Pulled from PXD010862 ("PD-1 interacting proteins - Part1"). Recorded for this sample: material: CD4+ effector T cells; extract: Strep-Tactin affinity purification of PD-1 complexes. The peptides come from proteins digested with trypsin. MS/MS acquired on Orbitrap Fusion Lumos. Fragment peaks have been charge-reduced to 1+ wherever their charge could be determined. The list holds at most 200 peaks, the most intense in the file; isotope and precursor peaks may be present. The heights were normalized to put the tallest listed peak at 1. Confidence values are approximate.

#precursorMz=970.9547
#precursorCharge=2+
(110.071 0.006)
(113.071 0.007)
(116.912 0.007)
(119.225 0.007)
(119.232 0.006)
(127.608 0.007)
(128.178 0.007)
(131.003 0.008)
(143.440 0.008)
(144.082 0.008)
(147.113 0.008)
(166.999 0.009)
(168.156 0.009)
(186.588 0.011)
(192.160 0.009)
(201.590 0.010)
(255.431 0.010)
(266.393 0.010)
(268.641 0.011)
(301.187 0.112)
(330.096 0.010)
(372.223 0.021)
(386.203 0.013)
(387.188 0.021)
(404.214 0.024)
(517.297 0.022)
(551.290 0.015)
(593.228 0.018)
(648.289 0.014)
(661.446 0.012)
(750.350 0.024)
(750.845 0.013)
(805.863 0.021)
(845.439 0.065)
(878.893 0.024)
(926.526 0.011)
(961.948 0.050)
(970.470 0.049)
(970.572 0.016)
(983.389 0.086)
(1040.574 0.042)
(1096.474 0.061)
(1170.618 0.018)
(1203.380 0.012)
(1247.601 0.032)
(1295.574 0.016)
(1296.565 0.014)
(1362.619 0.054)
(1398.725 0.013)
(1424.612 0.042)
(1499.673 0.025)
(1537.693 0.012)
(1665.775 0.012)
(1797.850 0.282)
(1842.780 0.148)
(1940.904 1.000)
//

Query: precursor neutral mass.
The m/z less the proton mass (1.00728), all multiplied by 2, is 1939.895 Da.

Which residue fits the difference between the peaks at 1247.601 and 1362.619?
The peaks are 115.018 apart, matching aspartate (D) with residue mass 115.027.

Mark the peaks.
147.11 = y1 +K | 404.21 = y3 +QE | 517.30 = y4 +I | 845.44 = y7 +AQE | 1247.60 = y10 +C(cam)EI | 1362.62 = y11 +D | 1499.67 = y12 +H | 750.35 = y12++ | 878.89 = y14++ +EQ | 983.39 = b8 | 1096.47 = b9 +I | 1295.57 = b11 +AQ | 648.29 = b11++ | 1424.61 = b12 +E | 1537.69 = b13 +I | 386.20 = y3-H2O | 387.19 = y3-NH3 | 805.86 = y13-NH3++ | 961.95 = precursor-H2O++ | 1940.90 = precursor | 110.07 = immonium H | 750.85 = y12++ M+1

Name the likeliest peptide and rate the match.
ALEQHDC(cam)EIAQEIQEK
Estimated probability: 99%

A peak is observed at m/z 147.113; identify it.
That peak, m/z 147.113, is y1: the last residue (K), charge 1+.